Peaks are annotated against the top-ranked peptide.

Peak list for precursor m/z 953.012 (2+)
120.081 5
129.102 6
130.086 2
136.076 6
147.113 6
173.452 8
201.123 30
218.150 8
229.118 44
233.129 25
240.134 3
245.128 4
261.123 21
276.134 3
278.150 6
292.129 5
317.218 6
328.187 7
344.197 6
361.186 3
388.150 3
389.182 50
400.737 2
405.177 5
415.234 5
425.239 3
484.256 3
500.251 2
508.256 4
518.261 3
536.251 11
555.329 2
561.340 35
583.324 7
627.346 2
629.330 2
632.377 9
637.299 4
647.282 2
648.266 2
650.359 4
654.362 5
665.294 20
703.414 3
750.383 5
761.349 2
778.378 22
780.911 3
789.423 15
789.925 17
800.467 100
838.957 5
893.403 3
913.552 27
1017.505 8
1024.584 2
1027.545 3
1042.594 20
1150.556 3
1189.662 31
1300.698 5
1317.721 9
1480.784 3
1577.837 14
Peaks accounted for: 147.113 (y1) | 218.150 (y2) | 317.218 (y3) | 561.340 (y5) | 632.377 (y6) | 703.414 (y7) | 800.467 (y8) | 400.737 (y8^2) | 913.552 (y9) | 1042.594 (y10) | 1189.662 (y11) | 1317.721 (y12) | 1480.784 (y13) | 1577.837 (y14) | 789.423 (y14^2) | 838.957 (y15^2) | 229.118 (b2) | 328.187 (b3) | 425.239 (b4) | 129.102 (y1-H2O) | 130.086 (y1-NH3) | 1024.584 (y10-H2O) | 1300.698 (y12-NH3) | 650.359 (y12-H2O^2) | 780.911 (y14-NH3^2) | 201.123 (a2) | 233.129 (int PY-CO) | 240.134 (int PAA) | 245.128 (int PF) | 261.123 (int PY) | 276.134 (int QF) | 292.129 (int YQ) | 344.197 (int PFV) | 389.182 (int PYQ) | 405.177 (int QFE) | 415.234 (int APFV) | 484.256 (int PAAPF) | 518.261 (int QFEL) | 536.251 (int PYQF) | 583.324 (int PAAPFV) | 665.294 (int PYQFE) | 778.378 (int PYQFEL) | 120.081 (Imm-F) | 136.076 (Imm-Y) | 789.925 (y14^2 M+1)
Suggested sequence: DIVPYQFELPAAPFVAK [0.99]
PTMs: none | Matched intensity: 90%

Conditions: Species listed for the study: Sulfurospirillum multivorans and Sulfurospirillum cavolei NBRC 109482. Sample conditions: material: cells; extract: crude extract, short SDS gel cleanup. Protease: trypsin. MS/MS on Orbitrap Fusion, fragmentation by HCD.